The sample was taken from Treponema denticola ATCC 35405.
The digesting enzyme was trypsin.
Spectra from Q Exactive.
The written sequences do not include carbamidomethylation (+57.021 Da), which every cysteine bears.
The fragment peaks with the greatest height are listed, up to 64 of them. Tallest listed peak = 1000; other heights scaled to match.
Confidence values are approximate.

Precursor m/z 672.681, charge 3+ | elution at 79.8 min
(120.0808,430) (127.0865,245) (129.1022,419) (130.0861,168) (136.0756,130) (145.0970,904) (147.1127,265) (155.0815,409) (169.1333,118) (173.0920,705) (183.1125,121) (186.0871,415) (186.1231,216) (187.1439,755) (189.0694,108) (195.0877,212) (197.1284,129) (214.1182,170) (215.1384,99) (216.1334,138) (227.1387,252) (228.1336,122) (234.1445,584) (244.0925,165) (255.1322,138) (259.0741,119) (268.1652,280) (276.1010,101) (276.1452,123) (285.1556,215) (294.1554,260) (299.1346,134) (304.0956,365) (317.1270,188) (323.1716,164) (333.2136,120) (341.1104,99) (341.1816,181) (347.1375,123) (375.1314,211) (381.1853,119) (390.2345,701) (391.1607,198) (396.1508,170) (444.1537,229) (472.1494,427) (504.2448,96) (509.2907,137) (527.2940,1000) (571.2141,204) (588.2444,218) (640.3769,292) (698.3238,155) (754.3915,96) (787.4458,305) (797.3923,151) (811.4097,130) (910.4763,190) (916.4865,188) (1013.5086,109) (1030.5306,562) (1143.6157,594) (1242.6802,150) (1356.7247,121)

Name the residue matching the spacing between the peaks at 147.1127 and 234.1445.
The separation is 87.0318, consistent with serine (S) at residue mass 87.0320.

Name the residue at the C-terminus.
It is lysine (K).

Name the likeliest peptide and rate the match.
ATLDGMANVLNEFLHGVSK [very high]

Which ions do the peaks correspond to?
527.2940	y5
145.0970	a2
187.1439	int(TL-CO)
173.0920	b2
390.2345	y4
1143.6157	y10
234.1445	y2
1030.5306	y9
120.0808	immonium F
129.1022	y1-H2O
186.0871	int(AN)
155.0815	b2-H2O
304.0956	int(DGM)
787.4458	y7
640.3769	y6
268.1652	b3-H2O
147.1127	y1
294.1554	int(HGV)
186.1231	int(NV-CO)
285.1556	int(ANV)
195.0877	int(HG)
375.1314	int(DGMA)
391.1607	int(NEF)
317.1270	int(MAN)
916.4865	y8
214.1182	int(NV)
130.0861	y1-NH3
244.0925	int(NE)
1242.6802	y11
216.1334	y2-H2O
197.1284	int(TL-H2O)
228.1336	int(LN)
1356.7247	y12
333.2136	y3
381.1853	int(HGVS)
1013.5086	y9-NH3
189.0694	int(GM)
215.1384	int(TL)
504.2448	int(LNEF)

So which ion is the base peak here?
The peak at m/z 527.2940 belongs to y5, i.e. the last 5 residues (HGVSK), charge 1+.

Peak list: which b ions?
b2.

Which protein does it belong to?
Cytoplasmic filament protein A (cfpA, Q73PF7), residues 564 to 582.